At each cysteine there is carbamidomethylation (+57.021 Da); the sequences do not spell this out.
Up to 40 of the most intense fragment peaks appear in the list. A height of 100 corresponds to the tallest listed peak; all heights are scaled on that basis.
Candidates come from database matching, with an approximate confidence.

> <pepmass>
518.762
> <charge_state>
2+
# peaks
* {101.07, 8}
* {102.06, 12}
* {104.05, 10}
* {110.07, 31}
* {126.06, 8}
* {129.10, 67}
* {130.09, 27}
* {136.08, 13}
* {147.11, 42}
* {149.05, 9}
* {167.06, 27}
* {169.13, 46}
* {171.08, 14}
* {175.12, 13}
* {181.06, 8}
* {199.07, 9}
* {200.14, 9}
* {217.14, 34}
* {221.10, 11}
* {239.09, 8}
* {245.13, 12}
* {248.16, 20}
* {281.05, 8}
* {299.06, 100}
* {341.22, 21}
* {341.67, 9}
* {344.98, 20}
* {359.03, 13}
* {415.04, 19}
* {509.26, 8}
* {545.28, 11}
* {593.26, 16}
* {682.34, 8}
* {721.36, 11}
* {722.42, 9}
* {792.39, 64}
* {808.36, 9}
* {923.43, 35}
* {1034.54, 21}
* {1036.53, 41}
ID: LMAKDEAMK
Chance of being right: 0.99
Close rivals: none
Chemical formula: C43H77N11O14S2
Calculated mass: 1035.5093 Da
Explained intensity: 38%
Bonds covered: 5 of 8
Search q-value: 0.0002
Species: Trypanosoma brucei
Measured neutral mass: 1035.509 Da
Order taken from the database: D5-M8
Ion assignments:
* 147.11 = y1 +K
* 593.26 = y5
* 721.36 = y6 +K
* 792.39 = y7 +A
* 923.43 = y8 +M
* 245.13 = b2 +LM
* 129.10 = y1-H2O
* 130.09 = y1-NH3
* 217.14 = a2
* 102.06 = immonium E
* 104.05 = immonium M

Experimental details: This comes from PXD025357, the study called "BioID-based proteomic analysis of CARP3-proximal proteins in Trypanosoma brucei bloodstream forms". Source species: Trypanosoma brucei. The sample: material: cells; time: bloodstream form. The peptides come from proteins digested with trypsin. For these measurements the instrument was Q Exactive. Where isotope peaks gave a fragment's charge, it was converted to its singly charged m/z.